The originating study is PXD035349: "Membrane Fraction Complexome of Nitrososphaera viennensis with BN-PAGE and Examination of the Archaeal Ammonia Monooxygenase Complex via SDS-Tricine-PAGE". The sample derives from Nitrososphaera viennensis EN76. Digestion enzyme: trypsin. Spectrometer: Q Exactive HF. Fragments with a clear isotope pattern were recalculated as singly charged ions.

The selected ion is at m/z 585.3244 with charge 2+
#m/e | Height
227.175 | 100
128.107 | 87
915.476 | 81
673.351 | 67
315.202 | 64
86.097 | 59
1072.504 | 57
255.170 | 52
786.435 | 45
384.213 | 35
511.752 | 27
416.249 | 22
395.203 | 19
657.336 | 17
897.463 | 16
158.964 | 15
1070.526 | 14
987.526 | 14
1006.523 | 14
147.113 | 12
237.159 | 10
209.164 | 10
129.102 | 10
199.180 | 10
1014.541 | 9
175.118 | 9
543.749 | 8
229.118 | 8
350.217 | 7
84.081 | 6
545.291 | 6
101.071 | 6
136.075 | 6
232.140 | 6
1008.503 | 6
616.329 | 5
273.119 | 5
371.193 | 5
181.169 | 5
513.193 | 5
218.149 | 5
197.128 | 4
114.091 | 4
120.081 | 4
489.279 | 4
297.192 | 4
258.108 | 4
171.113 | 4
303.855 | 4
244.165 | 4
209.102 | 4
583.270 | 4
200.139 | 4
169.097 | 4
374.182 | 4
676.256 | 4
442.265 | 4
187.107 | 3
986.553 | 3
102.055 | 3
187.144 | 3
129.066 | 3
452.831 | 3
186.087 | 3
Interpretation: [+42.0106]-LVELGAETPAK [80%]; alternatively something unlisted [20%]
Observed mass: 1168.634 Da
Assigned peaks: {"y1 +K": 147.113, "y2 +A": 218.149, "y3 +P": 315.202, "y4 +T": 416.249, "y5 +E": 545.291, "y6 +A": 616.329, "y7 +G": 673.351, "y8 +L": 786.435, "y9 +E": 915.476, "y10 +V": 1014.541, "b2 +[+42.0106]-LV": 255.170, "b3 +E": 384.213, "y1-H2O": 129.102, "y2-H2O": 200.139, "y3-H2O": 297.192, "y9-H2O": 897.463, "b2-H2O": 237.159, "a1": 128.107, "a2": 227.175, "internal-GA-CO": 101.071, "internal-GA": 129.066, "internal-PA": 169.097, "internal-LG": 171.113, "internal-VE": 229.118, "internal-GAE": 258.108, "internal-ELGA": 371.193, "imm. K-NH3": 84.081, "imm. L/I": 86.097, "imm. E": 102.055}